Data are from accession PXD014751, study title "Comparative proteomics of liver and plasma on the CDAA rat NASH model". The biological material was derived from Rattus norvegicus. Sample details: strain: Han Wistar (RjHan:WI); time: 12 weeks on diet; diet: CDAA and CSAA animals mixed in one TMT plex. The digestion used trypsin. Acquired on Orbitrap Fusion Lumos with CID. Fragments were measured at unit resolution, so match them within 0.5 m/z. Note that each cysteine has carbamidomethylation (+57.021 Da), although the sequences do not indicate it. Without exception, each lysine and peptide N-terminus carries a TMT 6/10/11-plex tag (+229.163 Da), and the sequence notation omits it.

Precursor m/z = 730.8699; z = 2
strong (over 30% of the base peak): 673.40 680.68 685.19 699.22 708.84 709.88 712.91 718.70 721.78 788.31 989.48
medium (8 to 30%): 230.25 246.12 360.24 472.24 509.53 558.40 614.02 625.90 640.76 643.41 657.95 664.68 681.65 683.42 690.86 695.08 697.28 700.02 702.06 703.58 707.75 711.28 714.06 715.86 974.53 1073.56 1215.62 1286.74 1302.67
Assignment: GTVADCGVPEAR
Reliability: almost certain, 99%
PTMs: only the fixed ones | Formula: C57[13C]4H102N17[15N]O21S | Monoisotopic mass: 1459.7292 Da | Precursor error: -2.7 ppm | Share of listed intensity explained: 42% | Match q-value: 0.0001 | Source protein: Succinate-semialdehyde dehydrogenase, mitochondrial (Aldh5a1, P51650) | Protein's organism: Rattus norvegicus | Specificity: one end was not made by the enzyme
Fragment matches: [(673.40, "b5"), (788.31, "y7"), (721.78, "precursor-H2O^2"), (989.48, "b8"), (1215.62, "b10"), (246.12, "y2"), (558.40, "b4"), (1073.56, "y10"), (974.53, "y9"), (472.24, "y4"), (360.24, "a2"), (1286.74, "b11")]